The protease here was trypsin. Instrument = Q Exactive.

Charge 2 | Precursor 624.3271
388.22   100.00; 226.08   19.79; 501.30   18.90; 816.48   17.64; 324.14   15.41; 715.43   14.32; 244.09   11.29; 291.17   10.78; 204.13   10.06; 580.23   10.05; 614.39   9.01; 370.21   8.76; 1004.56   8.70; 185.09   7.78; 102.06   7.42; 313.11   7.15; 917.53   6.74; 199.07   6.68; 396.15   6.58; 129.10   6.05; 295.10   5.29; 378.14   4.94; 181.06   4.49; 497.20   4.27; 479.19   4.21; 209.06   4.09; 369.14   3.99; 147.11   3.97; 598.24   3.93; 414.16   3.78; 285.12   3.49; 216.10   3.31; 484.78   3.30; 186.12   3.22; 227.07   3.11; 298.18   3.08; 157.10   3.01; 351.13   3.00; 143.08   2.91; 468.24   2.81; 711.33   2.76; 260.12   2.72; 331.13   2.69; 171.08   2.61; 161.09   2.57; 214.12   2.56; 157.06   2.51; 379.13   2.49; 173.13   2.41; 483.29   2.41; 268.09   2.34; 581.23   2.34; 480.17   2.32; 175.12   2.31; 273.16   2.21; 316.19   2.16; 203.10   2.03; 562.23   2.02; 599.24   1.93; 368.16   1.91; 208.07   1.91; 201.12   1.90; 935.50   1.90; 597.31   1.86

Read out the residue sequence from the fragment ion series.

The precursor ion at m/z 624.3271 carries charge 2+, so its neutral mass is 1246.640 Da.

y ladder, starting at 19.018 for water plus a proton, read from the C-terminus:
y1 147.11: +128.09 = K
y2 204.13: +57.02 = G
y3 291.17: +87.04 = S
y4 388.22: +97.05 = P
y5 501.30: +113.08 = L/I
y6 614.39: +113.09 = L/I
y7 715.43: +101.04 = T
y8 816.48: +101.05 = T
y9 917.53: +101.05 = T
y10 1004.56: +87.03 = S
Spacing between the final y ion and MH+: 243.09 = a gap that could be D + Q, or E + N, or G + W

In the b series, reading runs from the N-terminus and begins at a proton (1.007):
b2 244.09: +243.08 = a gap that could be D + Q, or E + N, or G + W
b3 331.13: +87.04 = S

Partial sequence: (243.08 Da)STTTLLPSGK. Any L could be I.

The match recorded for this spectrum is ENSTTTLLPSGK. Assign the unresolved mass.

EN accounts for the 243.08 gap (calc. 243.086).
The peptide's calculated mass is 1246.640 Da.

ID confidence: 99%
Assigned peaks: 102.06 is a1, 129.10 is y1-H2O, 147.11 is y1, 157.10 is internal PS-CO, 185.09 is internal PS, 186.12 is y2-H2O, 203.10 is internal TT, 204.13 is y2, 216.10 is a2, 226.08 is b2-H2O, 227.07 is b2-NH3, 244.09 is b2, 273.16 is y3-H2O, 291.17 is y3, 298.18 is internal LPS, 313.11 is b3-H2O, 316.19 is internal TTL, 331.13 is b3, 370.21 is y4-H2O, 388.22 is y4, 414.16 is b4-H2O, 483.29 is y5-H2O, 501.30 is y5, 614.39 is y6, 715.43 is y7, 816.48 is y8, 917.53 is y9, 1004.56 is y10